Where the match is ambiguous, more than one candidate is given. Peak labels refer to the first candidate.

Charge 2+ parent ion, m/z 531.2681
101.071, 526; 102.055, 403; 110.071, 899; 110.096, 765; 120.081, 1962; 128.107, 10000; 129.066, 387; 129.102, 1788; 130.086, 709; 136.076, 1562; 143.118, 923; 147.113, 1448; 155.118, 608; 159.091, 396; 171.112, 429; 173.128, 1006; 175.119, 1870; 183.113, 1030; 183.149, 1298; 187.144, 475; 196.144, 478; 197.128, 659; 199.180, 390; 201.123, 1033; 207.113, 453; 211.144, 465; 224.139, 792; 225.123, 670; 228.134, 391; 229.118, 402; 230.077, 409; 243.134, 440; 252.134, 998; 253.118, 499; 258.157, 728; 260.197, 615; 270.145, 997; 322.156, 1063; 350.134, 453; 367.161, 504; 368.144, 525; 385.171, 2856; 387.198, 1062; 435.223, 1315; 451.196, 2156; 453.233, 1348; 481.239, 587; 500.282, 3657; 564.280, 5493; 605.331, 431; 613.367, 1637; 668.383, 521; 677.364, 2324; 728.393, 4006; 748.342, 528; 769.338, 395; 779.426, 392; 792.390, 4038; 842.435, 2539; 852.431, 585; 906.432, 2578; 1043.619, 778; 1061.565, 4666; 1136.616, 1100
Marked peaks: 175.119 (y_1 +R), 322.156 (y_2 +M[Oxidation]), 451.196 (y_3 +E), 564.280 (y_4 +L), 677.364 (y_5 +I), 792.390 (y_6 +D), 906.432 (y_7 +N), 270.145 (b_2 +[Acetyl]-LN), 385.171 (b_3 +D), 258.157 (y_2-64), 387.198 (y_3-64), 500.282 (y_4-64), 613.367 (y_5-64), 728.393 (y_6-64), 842.435 (y_7-64), 252.134 (b_2-18), 253.118 (b_2-17), 367.161 (b_3-18), 368.144 (b_3-17), 128.107 (a_1), 201.123 (internal DI-28), 225.123 (internal LE-18), 229.118 (internal DI), 230.077 (internal ND), 243.134 (internal LE), 102.055 (Imm-E)
Call: [Acetyl]-LNDILEM[Oxidation]R
Est. probability: 70%
Lower-ranked matches: none
Observed mass: 1060.522 Da

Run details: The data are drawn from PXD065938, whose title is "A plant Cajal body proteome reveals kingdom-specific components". The origin of the sample is Nicotiana benthamiana. Sample details: material: leaf nuclear fractions and isolated Cajal bodies; extract: fluorescence-activated sorted nuclei and particles, crosslink reversed; method: label-free, Orbitrap Exploris 480, top20 HCD; pooled peak list. The digesting enzyme was trypsin. Fragment peaks have been charge-reduced to 1+ wherever their charge could be determined.